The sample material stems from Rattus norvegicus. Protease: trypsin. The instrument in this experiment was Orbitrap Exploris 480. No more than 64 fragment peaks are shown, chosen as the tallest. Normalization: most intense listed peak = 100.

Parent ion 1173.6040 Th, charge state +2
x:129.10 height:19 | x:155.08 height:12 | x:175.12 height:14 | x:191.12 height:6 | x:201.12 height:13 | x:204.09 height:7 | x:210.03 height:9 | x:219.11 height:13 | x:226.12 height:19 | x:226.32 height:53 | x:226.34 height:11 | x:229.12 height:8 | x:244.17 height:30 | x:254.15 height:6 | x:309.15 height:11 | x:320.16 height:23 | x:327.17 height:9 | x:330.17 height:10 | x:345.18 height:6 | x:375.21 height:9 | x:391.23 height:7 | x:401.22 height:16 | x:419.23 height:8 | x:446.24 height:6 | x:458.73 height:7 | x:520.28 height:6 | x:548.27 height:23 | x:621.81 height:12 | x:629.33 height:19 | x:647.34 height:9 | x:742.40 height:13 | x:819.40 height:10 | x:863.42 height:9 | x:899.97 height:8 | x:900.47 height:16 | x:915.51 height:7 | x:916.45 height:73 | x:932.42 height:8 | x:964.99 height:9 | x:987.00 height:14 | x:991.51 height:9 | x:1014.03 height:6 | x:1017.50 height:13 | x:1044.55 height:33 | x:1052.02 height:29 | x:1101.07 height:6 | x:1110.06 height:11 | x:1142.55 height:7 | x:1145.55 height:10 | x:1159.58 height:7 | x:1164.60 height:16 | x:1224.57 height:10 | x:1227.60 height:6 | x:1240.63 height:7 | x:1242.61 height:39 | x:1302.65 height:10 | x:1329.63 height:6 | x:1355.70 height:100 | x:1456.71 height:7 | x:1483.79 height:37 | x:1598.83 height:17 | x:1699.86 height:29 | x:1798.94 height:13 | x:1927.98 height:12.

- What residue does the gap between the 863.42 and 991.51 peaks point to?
  The residue mass of lysine (K) is 128.09, which matches the gap of 128.09.

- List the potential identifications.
  FATVEVTDKPVDEALREAMPK
Confidence: 0.99

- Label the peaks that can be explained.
  y1-18 (129.10) | a2 (191.12) | int TV (201.12) | b2 (219.11) | int VE (229.12) | y2 (244.17) | b3 (320.16) | int TDK-18 (327.17) | int TVE (330.17) | int TDK (345.18) | y3 (375.21) | a4 (391.23) | b4-18 (401.22) | b4 (419.23) | y4 (446.24) | a5 (520.28) | b5 (548.27) | b6-18 (629.33) | b6 (647.34) | y13^2 (742.40) | b8 (863.42) | y16^2 (899.97) | y16^2 M+1 (900.47) | y8 (915.51) | b9 (991.51) | y18^2 (1014.03) | y9 (1044.55) | b19^2 (1052.02) | y10-17 (1142.55) | y10 (1159.58) | precursor-18^2 (1164.60) | y11-18 (1240.63) | b12 (1302.65) | y12 (1355.70) | y13 (1483.79) | y14 (1598.83) | y15 (1699.86) | y16 (1798.94) | y17 (1927.98)

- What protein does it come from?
  Heme-binding protein 1 (Hebp1, A0A9K3Y6Z3), residues 41 to 61.

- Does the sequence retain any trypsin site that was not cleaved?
  1, located after R16.

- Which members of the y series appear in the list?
  y2, y3, y4, y8, y9, y10, y12, y13, y14, y15, y16, y17 and y18.

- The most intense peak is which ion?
  m/z 1355.70, ion y12, the last 12 residues (PVDEALREAMPK), charge 1+.